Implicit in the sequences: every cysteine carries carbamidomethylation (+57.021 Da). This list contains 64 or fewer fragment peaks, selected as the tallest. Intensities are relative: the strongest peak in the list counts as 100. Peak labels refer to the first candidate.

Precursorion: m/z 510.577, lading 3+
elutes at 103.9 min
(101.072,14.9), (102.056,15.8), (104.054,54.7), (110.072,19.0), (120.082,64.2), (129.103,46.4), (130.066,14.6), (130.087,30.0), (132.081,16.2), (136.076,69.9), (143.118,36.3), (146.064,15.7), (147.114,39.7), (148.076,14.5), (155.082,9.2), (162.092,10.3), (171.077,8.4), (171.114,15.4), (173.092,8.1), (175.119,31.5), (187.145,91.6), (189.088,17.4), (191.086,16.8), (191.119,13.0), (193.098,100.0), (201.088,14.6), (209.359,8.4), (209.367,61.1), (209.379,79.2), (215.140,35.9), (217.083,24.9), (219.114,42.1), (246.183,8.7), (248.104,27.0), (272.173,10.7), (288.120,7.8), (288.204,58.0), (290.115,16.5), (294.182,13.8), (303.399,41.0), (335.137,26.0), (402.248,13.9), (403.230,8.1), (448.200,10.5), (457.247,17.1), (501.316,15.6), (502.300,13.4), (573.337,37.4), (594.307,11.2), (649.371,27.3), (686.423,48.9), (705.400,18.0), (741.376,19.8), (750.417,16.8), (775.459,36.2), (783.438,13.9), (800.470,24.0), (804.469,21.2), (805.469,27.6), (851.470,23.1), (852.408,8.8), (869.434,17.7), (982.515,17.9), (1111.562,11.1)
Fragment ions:
y1: 147.114
y2: 294.182
y3: 457.247
y4: 594.307
y5: 741.376
y6: 869.434
y7: 982.515
y8: 1111.562
y1-H2O: 129.103
y1-NH3: 130.087
y6-NH3: 852.408
a2: 191.086
internal-SEA: 288.120
internal-FHY: 448.200
imm. Q: 101.072
imm. E: 102.056
imm. M: 104.054
imm. H: 110.072
imm. F: 120.082
imm. Y: 136.076
Interpretation: MSEAELQFHYFK
ID confidence: confident
PTMs: none; Chemical formula: C71H100N16O20S; Theoretical neutral mass: 1528.7021 Da; Backbone bonds with an ion: 8 of 11; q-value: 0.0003; Residues the ladder does not order: M1-A4

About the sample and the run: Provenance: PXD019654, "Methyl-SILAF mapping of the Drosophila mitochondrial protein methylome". Sample: Drosophila melanogaster. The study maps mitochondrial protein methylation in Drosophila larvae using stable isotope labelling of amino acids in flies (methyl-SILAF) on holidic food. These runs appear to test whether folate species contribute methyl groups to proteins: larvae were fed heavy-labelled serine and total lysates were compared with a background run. The proteins underwent trypsin digestion. MS/MS fragmentation: HCD.